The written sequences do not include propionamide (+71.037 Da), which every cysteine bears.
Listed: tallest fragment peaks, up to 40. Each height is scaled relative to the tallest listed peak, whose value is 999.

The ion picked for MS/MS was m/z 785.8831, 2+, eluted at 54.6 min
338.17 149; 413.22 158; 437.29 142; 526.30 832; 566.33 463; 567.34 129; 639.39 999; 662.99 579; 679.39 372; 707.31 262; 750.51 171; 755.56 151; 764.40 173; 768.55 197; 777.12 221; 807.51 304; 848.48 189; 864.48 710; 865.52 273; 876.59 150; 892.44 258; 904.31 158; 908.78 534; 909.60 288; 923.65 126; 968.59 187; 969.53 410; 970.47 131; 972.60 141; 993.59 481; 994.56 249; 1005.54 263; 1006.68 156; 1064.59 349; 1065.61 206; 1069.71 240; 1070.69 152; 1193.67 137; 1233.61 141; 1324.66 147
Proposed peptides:
  FVMEAEGGAIEVYR, near certain, 99%
PTMs: none
Molecular formula: C70H107N17O22S
Theoretical neutral mass: 1569.7497 Da
Observed mass: 1569.752 Da
Interpreted peaks:
m/z 338.17: y2
m/z 437.29: y3
m/z 566.33: y4
m/z 679.39: y5
m/z 750.51: y6
m/z 807.51: y7
m/z 864.48: y8
m/z 993.59: y9
m/z 1064.59: y10
m/z 1193.67: y11
m/z 1324.66: y12
m/z 662.99: y12(2+)
m/z 707.31: b6
m/z 764.40: b7
m/z 892.44: b9
m/z 1005.54: b10
m/z 1233.61: b12
m/z 777.12: p-H2O(2+)
m/z 567.34: y4 iso1
m/z 865.52: y8 iso1
m/z 994.56: y9 iso1
m/z 1006.68: b10 iso1
m/z 1065.61: y10 iso1

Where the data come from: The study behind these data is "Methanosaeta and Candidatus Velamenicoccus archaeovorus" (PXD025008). Sample conditions: run type: fraction series; organism: Methanosaeta and Candidatus Velamenicoccus archaeovorus (enrichment culture); material: cells; medium: methanogenic medium with limonene as carbon source; extract: 10 000 S pellet (10kS cells); fraction: gel slice 10. Cleaved with trypsin. Tandem mass spectra were obtained on LTQ Orbitrap Velos by means of CID fragmentation. MS2 resolution: low (0.5 m/z tolerance).